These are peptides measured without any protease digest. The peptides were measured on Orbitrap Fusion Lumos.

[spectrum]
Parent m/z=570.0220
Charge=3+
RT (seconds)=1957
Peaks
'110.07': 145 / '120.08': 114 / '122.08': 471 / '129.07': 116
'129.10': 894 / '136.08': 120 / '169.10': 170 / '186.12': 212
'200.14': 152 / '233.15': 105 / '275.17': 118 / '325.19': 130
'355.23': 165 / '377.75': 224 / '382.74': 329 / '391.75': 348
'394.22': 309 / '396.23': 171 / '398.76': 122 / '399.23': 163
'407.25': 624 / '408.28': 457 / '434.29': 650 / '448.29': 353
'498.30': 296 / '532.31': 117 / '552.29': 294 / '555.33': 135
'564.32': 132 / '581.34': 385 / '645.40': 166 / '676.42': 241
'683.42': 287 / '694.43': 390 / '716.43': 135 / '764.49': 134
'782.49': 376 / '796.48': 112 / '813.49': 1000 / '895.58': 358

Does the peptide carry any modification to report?
None to report.

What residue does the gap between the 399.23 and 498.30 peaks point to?
Peak-to-peak difference 99.07; matches valine (V), residue mass 99.07.

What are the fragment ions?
[(233.15, "y2 +LT"), (532.31, "y5 +NGK"), (645.40, "y6 +L"), (716.43, "y7 +A"), (813.49, "y8 +P"), (407.25, "y8++"), (129.07, "b2 +GA"), (399.23, "b5 +AKA"), (498.30, "b6 +V"), (555.33, "b7 +G"), (683.42, "b8 +K"), (782.49, "b9 +V"), (391.75, "b9++"), (895.58, "b10 +I"), (448.29, "b10++"), (764.49, "b9-H2O"), (382.74, "b9-H2O++"), (169.10, "int PA"), (186.12, "int GK"), (200.14, "int AK"), (396.23, "int PALN"), (581.34, "int PALNGK")]

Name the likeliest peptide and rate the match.
1. GAAKAVGKVIPALNGKLT | near certain, 99%